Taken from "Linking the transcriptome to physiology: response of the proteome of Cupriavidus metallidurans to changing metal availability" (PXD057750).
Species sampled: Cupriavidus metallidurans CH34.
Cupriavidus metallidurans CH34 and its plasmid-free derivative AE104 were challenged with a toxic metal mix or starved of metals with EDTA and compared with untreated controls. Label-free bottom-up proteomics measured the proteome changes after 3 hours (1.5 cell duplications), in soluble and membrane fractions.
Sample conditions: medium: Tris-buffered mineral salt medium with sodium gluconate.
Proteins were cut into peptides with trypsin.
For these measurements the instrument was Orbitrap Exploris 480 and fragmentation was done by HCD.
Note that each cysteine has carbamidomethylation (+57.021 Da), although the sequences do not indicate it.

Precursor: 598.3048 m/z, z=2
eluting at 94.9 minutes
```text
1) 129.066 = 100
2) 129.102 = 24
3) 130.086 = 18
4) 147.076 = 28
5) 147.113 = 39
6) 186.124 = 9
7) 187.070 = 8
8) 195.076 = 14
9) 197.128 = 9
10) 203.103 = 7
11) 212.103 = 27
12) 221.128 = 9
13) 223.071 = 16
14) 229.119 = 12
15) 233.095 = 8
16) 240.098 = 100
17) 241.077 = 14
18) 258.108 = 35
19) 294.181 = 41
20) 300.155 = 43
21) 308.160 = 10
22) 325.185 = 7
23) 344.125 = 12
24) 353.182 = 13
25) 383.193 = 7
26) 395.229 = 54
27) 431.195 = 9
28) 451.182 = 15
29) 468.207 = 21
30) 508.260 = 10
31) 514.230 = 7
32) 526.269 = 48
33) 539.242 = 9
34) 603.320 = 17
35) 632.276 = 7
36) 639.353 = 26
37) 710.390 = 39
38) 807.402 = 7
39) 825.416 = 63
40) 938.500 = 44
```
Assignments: y1-H2O (129.10); y1-NH3 (130.09); y1 (147.11); internal DA (187.07); internal LD (229.12); internal MT (233.10); b2-H2O (240.10); b2 (258.11); y2 (294.18); internal LDA (300.16); b3-H2O (353.18); y3 (395.23); internal DALM (431.20); b4-H2O (468.21); y4-H2O (508.26); y4 (526.27); b5-H2O (539.24); y5 (639.35); y6 (710.39); y7-H2O (807.40); y7 (825.42); y8 (938.50)
Rank 1: EQLDALMTFK
P(correct): 99%
Modifications: none; Elemental formula: C53H86N12O17S; Monoisotopic mass: 1194.5955 Da; Precursor error: -0.3 ppm; Share of listed intensity explained: 68%; Bonds covered: 8 of 9; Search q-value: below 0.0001; From protein: Glutamate dehydrogenase (gdhA, Q1LD03); Protein positions: 291-300; Protein's organism: Cupriavidus metallidurans; Order not shown by the fragments: E1-Q2